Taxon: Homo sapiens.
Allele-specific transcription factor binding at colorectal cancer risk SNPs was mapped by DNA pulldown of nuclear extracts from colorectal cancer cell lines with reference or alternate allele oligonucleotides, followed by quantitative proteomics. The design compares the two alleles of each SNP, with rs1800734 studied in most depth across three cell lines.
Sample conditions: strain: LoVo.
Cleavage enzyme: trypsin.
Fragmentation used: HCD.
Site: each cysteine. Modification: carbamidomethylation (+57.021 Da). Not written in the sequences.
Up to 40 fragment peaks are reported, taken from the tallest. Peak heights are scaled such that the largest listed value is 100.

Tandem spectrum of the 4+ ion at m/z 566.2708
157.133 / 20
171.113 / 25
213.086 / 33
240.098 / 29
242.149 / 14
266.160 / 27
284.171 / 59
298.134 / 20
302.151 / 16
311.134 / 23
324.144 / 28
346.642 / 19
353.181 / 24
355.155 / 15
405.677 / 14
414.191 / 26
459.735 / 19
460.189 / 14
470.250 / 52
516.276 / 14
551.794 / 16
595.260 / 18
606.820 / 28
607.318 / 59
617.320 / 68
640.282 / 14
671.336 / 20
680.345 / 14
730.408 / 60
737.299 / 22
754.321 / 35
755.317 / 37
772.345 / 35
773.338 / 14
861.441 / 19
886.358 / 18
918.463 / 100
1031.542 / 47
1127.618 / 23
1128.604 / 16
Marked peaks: 284.171 y2 +HK; 470.250 y3 +W; 617.320 y4 +F; 730.408 y5 +L; 861.441 y6 +M; 918.463 y7 +G; 459.735 y7^2; 1031.542 y8 +L; 516.276 y8^2; 551.794 y9^2 +A; 680.345 y11^2 +EQ; 266.160 y2-H2O; 671.336 y11-H2O^2; 640.282 b5-H2O; 754.321 b6-H2O; 171.113 int LG; 242.149 int ALG; 302.151 int LGM; 324.144 int WH
Best hit: [Carbamyl]-EKHGYNMEQALGMLFWHK - 99%
Modified residues: carbamylation on the N-terminus
Elemental formula: C102H148N28O27S2
Theoretical neutral mass: 2261.0510 Da
Precursor error: +1.4 ppm
Explained intensity: 56%
Cleavages seen: 9 of 17
Protein: REST corepressor 1 (RCOR1, Q9UKL0)
Protein positions: 158-175
Protein's organism: Homo sapiens
Observed mass: 2261.054 Da
Order not shown by the fragments: E1-M7, E8-Q9, H17-K18